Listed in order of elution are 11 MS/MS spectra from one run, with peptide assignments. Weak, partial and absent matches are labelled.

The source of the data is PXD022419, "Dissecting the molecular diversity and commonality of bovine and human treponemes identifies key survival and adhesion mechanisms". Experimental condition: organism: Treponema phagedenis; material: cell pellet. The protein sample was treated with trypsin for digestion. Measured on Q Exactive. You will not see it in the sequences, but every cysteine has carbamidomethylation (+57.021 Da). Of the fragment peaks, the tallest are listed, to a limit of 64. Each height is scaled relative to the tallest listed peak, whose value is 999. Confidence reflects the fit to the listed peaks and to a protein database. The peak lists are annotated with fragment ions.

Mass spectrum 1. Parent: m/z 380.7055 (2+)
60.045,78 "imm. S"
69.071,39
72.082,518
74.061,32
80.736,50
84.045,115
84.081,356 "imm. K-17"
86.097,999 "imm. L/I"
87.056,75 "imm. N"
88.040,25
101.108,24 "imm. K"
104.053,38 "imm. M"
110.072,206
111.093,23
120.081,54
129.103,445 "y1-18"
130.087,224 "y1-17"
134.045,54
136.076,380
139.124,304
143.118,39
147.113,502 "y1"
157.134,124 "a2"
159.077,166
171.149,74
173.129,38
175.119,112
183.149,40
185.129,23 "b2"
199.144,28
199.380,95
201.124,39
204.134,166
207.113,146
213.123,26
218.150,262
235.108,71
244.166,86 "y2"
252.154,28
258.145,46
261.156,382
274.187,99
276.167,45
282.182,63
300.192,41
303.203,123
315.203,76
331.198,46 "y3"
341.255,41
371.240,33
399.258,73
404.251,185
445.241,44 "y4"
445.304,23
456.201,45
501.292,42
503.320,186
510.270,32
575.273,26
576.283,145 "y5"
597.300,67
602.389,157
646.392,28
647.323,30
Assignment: ALMNSPK
Confidence in the match: 75%
Other candidates: another sequence or form [25%]
Measured neutral mass: 759.396 Da
Another precursor seems to contribute: SAVVTVGK/2 at m/z 380.73, with b2 159.077, y2 204.134, b3 258.145, y3 303.203, y4 404.251, y5 503.320, y6 602.389

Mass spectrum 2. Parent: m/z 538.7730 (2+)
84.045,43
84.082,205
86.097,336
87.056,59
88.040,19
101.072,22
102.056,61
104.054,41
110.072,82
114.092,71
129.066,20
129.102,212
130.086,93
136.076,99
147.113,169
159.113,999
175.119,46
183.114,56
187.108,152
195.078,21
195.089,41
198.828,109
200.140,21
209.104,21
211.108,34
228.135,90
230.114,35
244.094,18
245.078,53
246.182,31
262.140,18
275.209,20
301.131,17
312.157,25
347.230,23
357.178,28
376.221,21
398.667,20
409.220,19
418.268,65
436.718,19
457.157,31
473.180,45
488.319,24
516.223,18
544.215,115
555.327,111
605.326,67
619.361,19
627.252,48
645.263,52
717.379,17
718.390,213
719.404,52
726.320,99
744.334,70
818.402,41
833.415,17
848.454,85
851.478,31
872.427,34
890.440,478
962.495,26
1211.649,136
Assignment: no peptide assigned
Measured neutral mass: 1075.531 Da

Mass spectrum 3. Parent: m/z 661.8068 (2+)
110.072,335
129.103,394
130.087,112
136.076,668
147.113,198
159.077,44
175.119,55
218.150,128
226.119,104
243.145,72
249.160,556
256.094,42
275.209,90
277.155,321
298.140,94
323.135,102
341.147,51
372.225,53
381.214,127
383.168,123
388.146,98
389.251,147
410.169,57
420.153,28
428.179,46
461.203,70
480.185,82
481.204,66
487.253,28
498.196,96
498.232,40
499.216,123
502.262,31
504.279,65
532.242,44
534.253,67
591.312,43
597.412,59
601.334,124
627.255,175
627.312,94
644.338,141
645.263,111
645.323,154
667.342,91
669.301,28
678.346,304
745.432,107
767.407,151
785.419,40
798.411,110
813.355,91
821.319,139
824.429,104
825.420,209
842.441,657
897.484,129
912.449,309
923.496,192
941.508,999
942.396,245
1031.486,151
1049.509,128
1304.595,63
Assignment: no peptide assigned
Measured neutral mass: 1321.599 Da

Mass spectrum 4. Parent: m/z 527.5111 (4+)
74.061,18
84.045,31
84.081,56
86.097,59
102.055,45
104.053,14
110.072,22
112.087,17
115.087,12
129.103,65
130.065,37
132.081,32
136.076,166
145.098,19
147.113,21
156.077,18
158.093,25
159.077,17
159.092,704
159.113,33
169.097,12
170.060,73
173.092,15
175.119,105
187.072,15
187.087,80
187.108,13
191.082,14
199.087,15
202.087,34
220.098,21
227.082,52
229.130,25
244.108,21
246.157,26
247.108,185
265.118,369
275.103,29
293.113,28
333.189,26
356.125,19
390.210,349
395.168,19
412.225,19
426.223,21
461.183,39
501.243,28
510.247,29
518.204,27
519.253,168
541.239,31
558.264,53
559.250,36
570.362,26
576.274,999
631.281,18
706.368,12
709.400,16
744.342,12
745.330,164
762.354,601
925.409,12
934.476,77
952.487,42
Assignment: no confident match
Measured neutral mass: 2106.015 Da
Some peaks fit a peptide that may have been co-isolated: EYWGEGSAR/2 at m/z 527.74, with y1 175.119, y2 246.157, b2 293.113, y3 333.189, y4 390.210, y5 519.253, y6 576.274, y7 762.354

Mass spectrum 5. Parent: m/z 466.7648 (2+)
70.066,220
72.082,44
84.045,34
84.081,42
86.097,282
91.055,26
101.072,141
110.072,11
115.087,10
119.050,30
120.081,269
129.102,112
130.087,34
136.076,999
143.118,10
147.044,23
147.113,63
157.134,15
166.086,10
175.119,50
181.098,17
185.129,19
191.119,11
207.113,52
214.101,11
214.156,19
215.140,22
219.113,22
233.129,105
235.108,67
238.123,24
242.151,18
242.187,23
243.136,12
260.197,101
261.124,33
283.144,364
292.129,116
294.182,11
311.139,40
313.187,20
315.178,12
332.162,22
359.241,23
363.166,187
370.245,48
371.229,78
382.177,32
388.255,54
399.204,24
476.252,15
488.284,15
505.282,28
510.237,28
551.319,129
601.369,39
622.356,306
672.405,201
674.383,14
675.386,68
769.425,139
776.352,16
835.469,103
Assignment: no peptide assigned
Measured neutral mass: 931.515 Da
Some peaks fit a peptide that may have been co-isolated: YFAYQLK/2 at m/z 466.75, with y1 147.113, y2 260.197, b2 311.139, b3 382.177, y3 388.255, y4 551.319, y5 622.356, y6 769.425

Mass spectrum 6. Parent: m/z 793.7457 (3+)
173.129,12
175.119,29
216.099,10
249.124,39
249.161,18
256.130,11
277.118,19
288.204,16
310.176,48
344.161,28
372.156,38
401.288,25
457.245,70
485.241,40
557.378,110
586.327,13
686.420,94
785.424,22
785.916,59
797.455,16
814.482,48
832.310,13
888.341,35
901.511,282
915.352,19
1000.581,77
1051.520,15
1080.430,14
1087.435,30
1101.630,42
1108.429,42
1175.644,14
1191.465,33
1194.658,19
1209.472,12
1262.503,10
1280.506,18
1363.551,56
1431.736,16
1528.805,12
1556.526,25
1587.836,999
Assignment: unidentified
Measured neutral mass: 2378.215 Da
Some peaks fit a peptide that may have been co-isolated: FESEEHEGYTATVSQEGVLLR/3 at m/z 794.38, with y1 175.119, b2 277.118, y2 288.204, y3 401.288, y5 557.378, y6 686.420, y7 814.482, b7 888.341, y8 901.511, y9 1000.581, y10 1101.630, b9 1108.429, b10 1209.472, b11 1280.506

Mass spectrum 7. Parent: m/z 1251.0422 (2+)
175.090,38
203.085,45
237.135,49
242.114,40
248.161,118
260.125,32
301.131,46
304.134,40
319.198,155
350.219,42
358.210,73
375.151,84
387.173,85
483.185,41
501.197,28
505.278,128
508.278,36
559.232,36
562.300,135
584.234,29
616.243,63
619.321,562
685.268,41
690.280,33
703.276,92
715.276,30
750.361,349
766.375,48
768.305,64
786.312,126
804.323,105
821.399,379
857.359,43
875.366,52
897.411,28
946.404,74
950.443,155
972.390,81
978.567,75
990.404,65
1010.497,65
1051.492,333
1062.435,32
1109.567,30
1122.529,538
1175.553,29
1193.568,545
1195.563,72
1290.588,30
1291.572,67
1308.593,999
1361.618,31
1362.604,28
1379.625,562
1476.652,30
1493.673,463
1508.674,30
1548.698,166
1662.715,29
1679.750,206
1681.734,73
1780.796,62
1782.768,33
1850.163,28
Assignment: unassigned
Measured neutral mass: 2500.070 Da

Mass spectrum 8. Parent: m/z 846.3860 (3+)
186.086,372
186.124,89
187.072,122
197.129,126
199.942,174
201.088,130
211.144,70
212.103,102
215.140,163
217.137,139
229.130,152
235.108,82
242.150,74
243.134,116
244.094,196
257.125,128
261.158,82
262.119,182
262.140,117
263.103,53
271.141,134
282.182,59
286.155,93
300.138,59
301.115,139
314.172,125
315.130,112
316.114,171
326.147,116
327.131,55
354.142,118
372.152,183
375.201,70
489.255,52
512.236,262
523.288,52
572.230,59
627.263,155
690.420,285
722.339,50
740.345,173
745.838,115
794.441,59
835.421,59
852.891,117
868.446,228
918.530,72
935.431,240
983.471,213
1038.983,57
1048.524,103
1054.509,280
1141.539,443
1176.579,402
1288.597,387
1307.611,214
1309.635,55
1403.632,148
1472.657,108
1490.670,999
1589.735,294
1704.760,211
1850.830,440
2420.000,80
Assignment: not identified
Measured neutral mass: 2536.136 Da

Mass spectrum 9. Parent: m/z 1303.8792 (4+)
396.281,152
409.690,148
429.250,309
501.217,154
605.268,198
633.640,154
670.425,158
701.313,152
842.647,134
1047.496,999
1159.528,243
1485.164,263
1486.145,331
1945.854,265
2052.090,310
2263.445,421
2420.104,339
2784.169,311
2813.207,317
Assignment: unassigned
Measured neutral mass: 5211.488 Da

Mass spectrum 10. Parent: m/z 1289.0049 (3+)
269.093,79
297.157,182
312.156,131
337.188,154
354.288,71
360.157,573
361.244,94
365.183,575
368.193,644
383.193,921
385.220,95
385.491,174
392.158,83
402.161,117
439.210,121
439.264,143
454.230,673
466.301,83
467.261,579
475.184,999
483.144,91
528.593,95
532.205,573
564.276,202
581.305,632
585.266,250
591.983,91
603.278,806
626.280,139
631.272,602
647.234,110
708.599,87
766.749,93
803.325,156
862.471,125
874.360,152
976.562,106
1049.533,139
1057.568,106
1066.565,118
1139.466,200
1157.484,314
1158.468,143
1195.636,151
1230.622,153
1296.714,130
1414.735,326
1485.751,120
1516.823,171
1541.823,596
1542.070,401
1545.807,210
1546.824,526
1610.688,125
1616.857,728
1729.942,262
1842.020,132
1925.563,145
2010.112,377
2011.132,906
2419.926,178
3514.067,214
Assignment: none found
Measured neutral mass: 3863.993 Da

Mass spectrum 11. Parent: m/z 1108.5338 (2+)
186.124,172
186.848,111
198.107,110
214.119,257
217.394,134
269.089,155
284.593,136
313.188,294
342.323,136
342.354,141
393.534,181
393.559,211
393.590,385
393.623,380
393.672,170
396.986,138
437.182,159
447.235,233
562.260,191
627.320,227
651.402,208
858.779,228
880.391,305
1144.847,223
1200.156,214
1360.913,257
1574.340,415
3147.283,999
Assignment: not identified
Measured neutral mass: 2215.053 Da